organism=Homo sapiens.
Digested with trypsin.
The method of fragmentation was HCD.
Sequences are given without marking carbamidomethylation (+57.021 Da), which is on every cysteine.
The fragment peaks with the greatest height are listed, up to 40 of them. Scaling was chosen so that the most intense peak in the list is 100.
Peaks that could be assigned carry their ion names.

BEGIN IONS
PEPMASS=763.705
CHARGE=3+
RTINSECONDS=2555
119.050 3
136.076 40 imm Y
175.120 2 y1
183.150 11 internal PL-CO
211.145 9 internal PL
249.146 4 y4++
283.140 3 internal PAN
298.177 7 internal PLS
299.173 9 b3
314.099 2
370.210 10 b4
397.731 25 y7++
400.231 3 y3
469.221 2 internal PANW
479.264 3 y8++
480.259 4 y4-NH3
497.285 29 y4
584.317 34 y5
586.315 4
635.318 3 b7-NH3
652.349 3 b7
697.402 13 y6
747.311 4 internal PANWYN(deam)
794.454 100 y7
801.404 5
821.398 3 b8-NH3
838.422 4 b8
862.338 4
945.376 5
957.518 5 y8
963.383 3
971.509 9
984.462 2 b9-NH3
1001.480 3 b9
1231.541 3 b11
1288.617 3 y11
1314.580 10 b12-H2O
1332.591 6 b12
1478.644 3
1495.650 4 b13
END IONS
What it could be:
  LGQAPANWYN(deam)DTYPLSPPQR [confident]
Formula: C104H149N27O32
Bonds covered: 13 of 19
From protein: Soluble calcium-activated nucleotidase 1 (CANT1, Q8WVQ1)
Location: 79-98
Precursor neutral mass: 2288.093 Da